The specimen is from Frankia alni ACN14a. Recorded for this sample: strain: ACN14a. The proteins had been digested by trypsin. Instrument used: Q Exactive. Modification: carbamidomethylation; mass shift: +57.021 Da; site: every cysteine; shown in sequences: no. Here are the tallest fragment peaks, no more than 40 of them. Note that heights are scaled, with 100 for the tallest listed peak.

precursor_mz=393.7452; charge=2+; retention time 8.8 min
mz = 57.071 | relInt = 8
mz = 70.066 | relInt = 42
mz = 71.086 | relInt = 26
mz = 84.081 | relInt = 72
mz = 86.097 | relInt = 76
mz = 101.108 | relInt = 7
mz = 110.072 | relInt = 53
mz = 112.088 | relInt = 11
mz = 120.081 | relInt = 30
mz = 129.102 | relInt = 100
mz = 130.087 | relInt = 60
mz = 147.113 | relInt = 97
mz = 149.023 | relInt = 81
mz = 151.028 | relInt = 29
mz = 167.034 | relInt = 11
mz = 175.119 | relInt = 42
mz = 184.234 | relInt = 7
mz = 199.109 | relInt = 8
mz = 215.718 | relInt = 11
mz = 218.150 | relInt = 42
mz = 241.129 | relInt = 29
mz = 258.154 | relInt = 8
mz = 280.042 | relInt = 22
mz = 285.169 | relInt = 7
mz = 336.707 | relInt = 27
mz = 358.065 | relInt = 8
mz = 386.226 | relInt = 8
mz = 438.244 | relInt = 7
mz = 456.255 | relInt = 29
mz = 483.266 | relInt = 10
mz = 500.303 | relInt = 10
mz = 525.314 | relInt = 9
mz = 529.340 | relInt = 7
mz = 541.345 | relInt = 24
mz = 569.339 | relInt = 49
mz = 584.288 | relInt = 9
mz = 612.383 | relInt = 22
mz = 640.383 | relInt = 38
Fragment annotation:
147.113 → y1
218.150 → y2
529.340 → y5
258.154 → b2
456.255 → b4
569.339 → b5
285.169 → b5++
640.383 → b6
129.102 → y1-H2O
130.087 → y1-NH3
241.129 → b2-NH3
438.244 → b4-H2O
541.345 → a5
612.383 → a6
199.109 → internal PT
70.066 → Imm-P
84.081 → Imm-K-NH3
86.097 → Imm-L/I
101.108 → Imm-K
112.088 → Imm-R-NH3
Ranked matches:
* TRPTLAK [98%]
Mods: none
Elemental formula: C34H63N11O10
Bond coverage: 4 of 6